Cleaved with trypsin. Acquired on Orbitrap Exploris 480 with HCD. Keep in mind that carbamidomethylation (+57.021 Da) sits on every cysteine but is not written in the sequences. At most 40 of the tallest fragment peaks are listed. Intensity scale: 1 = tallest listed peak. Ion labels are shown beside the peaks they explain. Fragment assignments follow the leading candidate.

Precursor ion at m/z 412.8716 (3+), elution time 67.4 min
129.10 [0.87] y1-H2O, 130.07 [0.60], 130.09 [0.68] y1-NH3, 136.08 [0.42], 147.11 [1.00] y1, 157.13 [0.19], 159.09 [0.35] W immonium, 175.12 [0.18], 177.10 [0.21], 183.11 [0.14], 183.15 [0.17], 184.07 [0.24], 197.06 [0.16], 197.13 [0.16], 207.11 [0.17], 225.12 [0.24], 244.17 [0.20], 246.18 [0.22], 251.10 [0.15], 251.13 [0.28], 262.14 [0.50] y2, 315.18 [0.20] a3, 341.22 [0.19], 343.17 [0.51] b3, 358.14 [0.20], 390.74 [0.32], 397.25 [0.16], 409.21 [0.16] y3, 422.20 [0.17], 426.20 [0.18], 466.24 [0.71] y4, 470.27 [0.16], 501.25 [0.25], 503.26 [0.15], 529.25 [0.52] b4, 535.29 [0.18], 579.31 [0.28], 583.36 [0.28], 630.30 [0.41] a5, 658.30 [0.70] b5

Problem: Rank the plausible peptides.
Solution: RGEWEIGFDK
Posterior probability: 0.99
Lower-ranked matches: none close

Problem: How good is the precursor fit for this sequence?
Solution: The expected m/z is 412.8718, making the error -0.4 ppm.